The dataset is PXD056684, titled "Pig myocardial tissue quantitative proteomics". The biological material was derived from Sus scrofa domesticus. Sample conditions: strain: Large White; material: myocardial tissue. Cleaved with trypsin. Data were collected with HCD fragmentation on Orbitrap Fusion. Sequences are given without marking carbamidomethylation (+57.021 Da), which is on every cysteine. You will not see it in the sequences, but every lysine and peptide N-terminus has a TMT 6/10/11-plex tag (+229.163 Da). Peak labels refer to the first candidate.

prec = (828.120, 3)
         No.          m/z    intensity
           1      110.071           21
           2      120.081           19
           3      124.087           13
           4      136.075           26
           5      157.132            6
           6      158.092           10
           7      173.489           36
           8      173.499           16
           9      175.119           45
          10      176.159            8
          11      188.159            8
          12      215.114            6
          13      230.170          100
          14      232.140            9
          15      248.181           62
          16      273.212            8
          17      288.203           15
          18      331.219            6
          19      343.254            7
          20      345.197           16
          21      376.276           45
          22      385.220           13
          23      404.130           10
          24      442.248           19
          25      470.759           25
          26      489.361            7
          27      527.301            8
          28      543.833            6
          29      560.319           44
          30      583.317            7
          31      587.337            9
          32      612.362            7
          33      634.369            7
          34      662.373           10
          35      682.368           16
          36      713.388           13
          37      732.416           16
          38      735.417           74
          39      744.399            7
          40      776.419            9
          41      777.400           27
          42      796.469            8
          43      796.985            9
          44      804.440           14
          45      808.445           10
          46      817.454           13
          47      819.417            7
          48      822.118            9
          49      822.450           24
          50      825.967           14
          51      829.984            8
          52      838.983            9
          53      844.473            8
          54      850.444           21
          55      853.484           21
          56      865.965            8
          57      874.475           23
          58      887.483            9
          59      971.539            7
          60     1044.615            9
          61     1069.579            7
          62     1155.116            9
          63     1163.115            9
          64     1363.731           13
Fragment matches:
  175.12 y1
  232.14 y2
  634.37 y6
  735.42 y7
  850.44 y8
  560.32 y10++
  853.48 y13++
  713.39 y17+++
  345.20 b1
  662.37 b4
  777.40 b5
  1363.73 b8
  682.37 b8++
  874.48 b11++
  1069.58 b15++
  158.09 y1-NH3
  215.11 y2-NH3
  844.47 y13-H2O++
  808.45 b10-NH3++
  865.97 b11-NH3++
  822.12 prec-H2O+++
  822.45 prec-NH3+++
  385.22 internal-DLR
  587.34 internal-DKN
  120.08 immonium F
  230.17 whole tag
Best match: DGFIDKNDLRDTFAALGR (prob. 99%)
Formula: C104[13C]8H178N28[15N]2O33; Theoretical neutral mass: 2481.3382 Da; Bond coverage: 10 of 17; Neutral mass: 2481.338 Da; Stretches of unproven order: G2-I4, K6-D8, L9-R10, F13-A15